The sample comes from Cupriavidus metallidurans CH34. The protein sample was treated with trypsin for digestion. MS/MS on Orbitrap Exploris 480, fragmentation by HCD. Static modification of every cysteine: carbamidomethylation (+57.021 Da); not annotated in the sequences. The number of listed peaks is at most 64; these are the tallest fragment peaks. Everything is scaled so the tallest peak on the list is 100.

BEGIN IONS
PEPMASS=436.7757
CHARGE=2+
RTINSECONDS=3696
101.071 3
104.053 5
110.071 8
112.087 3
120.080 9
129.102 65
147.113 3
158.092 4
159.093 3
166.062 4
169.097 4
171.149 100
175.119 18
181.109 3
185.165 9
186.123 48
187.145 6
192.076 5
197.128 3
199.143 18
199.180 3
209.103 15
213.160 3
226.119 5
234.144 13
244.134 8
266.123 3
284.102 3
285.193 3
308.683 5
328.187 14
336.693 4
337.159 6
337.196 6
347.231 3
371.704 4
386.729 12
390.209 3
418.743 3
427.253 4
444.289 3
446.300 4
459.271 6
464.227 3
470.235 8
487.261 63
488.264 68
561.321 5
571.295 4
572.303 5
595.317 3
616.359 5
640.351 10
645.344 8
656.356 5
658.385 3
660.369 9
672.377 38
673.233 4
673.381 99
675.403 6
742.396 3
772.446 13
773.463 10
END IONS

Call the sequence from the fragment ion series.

From precursor m/z 436.7757 and charge 2+, the neutral mass comes to 871.537 Da.

y ladder (C-terminus first), start = water + proton (19.018):
y1 147.113: +128.095 = K
y2 234.144: +87.031 = S
y3 347.231: +113.087 = L/I
y4 446.300: +99.069 = V
y5 561.321: +115.021 = D
y7 773.463: +212.142 = possibly L/I + V
Last y ion to MH+: 99.08 = V

b ladder, starting at 1.007 for a proton, read from the N-terminus:
b2 199.143: +198.136 = a mass that would fit V + V
b4 427.253: +228.110 = possibly D + L/I, or E + V, or M + P

From b 199.143, y 773.463 and the neutral mass: 99.05 = V
From b 199.143, y 561.321 and the neutral mass: 113.09 = L/I

The peptide matched here is VVLDVISK; its mass is calculated as 871.538 Da. The mass differences alone cannot distinguish L from I.

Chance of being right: 0.99
Ions assigned: y1-H2O at 129.102 | y1 at 147.113 | a2 at 171.149 | b2 at 199.143 | y2 at 234.144 | y3 at 347.231 | b4 at 427.253 | y4 at 446.300 | y5 at 561.321 | y7 at 773.463